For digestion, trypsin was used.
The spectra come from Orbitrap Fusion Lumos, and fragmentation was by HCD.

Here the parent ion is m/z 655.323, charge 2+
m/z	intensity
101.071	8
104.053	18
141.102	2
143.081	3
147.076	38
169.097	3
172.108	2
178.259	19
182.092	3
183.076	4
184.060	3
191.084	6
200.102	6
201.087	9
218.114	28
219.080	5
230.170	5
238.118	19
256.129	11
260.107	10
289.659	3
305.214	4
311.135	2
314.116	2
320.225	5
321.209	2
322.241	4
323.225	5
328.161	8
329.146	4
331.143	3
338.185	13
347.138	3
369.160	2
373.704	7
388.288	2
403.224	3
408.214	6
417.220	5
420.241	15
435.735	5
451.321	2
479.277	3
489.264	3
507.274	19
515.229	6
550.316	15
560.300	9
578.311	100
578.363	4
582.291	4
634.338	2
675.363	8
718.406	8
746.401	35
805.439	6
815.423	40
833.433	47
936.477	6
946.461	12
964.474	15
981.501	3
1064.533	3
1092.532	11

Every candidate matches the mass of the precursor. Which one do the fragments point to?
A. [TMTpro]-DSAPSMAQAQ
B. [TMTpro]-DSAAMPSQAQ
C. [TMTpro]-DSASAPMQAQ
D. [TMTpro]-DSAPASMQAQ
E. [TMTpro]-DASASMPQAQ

D - [TMTpro]-DSAPASMQAQ. b and y ions with a match: 8 for A, 7 for B, 8 for C, 10 for D and 6 for E.

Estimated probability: 99%
Fragment ions: 578.311 is b3+, 833.433 is b6+, 815.423 is b6-H2O+, 147.076 is y1+, 746.401 is b5+, 218.114 is y2+, 507.274 is b2+, 238.118 is internal SAP-H2O, 104.053 is immonium M, 964.474 is b7+, 550.316 is a3+, 420.241 is b1+, 946.461 is b7-H2O+, 1092.532 is b8+, 256.129 is internal SAP, 260.107 is internal MQ, 560.300 is b3-H2O+, 201.087 is y2-NH3+, 328.161 is y3-H2O+, 718.406 is a5+, 675.363 is b4+, 101.071 is immonium Q, 936.477 is a7+, 515.229 is internal PASMQ, 200.102 is y2-H2O+, 805.439 is a6+, 191.084 is internal SM-CO, 219.080 is internal SM, 305.214 is whole tag, 329.146 is y3-NH3+, 479.277 is a2+, 489.264 is b2-H2O+, 347.138 is internal SMQ, 1064.533 is a8+, 169.097 is internal AP, 331.143 is internal MQA, 141.102 is internal AP-CO